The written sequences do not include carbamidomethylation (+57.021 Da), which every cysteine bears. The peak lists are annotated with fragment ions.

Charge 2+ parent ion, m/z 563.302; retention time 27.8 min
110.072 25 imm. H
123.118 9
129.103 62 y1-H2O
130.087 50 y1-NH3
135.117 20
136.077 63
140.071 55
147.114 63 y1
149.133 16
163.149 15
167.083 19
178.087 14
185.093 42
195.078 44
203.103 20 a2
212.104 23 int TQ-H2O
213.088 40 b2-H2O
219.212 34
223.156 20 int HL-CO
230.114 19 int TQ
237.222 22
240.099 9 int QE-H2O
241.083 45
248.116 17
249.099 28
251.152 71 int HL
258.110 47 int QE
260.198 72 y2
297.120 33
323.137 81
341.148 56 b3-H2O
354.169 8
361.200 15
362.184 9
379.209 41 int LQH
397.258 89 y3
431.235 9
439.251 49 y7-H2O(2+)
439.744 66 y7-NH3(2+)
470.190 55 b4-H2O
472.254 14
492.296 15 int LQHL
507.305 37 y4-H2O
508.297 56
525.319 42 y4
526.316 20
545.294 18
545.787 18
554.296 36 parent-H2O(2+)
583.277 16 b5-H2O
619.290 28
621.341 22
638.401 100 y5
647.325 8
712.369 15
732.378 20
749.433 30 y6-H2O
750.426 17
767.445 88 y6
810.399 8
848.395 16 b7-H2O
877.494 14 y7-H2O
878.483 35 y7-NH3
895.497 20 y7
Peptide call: Q(+0.98)TQELQHLK, probability 95%
Theoretical neutral mass: 1124.5826 Da
Backbone bonds with an ion: 7 of 8
Source protein: Coiled-coil domain-containing protein 74B (CCDC74B, Q96LY2)
Residues: 289-297
Species: Homo sapiens
Neutral mass: 1124.589 Da

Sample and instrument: Source species: Homo sapiens. Method used for fragmentation: HCD.